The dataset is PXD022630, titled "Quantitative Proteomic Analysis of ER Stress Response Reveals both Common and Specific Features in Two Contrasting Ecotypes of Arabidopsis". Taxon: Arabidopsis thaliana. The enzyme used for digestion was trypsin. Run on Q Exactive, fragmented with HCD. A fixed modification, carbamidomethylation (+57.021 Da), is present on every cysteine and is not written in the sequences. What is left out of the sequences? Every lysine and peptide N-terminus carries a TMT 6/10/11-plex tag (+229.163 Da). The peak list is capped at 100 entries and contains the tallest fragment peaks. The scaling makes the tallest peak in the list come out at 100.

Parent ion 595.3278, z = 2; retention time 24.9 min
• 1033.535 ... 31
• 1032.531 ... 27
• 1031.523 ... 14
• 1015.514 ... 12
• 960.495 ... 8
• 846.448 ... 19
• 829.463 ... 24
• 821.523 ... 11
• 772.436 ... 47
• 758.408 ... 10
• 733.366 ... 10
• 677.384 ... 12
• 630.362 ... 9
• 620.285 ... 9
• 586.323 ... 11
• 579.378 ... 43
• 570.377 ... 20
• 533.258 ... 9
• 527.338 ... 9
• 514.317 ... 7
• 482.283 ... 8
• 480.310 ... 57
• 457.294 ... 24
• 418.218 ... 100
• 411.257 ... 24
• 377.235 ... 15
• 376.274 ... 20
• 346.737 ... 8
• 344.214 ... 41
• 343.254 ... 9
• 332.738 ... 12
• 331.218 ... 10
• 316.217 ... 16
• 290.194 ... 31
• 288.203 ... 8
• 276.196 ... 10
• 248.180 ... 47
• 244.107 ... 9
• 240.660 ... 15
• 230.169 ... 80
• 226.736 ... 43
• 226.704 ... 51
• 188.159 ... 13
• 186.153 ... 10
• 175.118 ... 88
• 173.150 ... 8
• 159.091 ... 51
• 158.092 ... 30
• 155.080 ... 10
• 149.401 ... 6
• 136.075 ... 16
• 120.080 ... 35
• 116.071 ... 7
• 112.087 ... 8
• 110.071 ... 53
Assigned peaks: {"imm(R-NH3)": 112.09, "y1-NH3": 158.09, "imm(W)": 159.09, "y1": 175.12, "whole tag": 230.17, "a1": 316.22, "b1": 344.21, "y3": 418.22, "b2": 457.29, "y4": 533.26, "b3": 570.38, "prec-H2O^2+": 586.32, "y5": 620.29, "y6": 733.37, "b5": 772.44, "b6": 829.46, "y7": 846.45, "b7": 1015.51}
Possible peptides: {"NLLSDGWR": 0.99}
Molecular formula: C50[13C]4H85N14[15N]O15 | Monoisotopic mass: 1188.6454 Da | Backbone bonds with an ion: 7 of 7 | Order not fixed by the main ion series: none